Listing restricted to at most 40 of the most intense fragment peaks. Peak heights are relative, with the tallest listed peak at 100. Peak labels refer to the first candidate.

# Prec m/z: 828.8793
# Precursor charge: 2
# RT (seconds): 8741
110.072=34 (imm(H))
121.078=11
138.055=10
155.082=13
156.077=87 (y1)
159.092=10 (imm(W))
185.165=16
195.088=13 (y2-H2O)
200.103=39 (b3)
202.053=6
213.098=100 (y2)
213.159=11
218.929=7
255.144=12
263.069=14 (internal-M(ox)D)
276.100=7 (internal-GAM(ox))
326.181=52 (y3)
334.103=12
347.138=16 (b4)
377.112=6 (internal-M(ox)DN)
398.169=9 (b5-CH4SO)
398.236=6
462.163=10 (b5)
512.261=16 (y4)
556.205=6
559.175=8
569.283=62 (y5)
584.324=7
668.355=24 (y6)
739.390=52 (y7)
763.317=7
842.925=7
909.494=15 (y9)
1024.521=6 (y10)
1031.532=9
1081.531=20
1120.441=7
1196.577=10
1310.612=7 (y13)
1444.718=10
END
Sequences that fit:
1. AGAM(ox)DNGDGIAVGWLGH | 0.99
PTMs: oxidation on M4
Molecular formula: C70H105N21O24S
Calculated mass: 1655.7362 Da
Share of listed intensity explained: 75%
Observed mass: 1655.744 Da

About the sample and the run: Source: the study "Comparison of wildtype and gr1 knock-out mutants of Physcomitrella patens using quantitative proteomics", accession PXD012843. Sample from Physcomitrium patens. Sample details: material: protonema; treatment: low light; mixed genotypes: wild type background (plastid roGFP2 sensor line) and gr1 knockout. The enzyme used for digestion was trypsin. Acquisition: HCD on Q Exactive.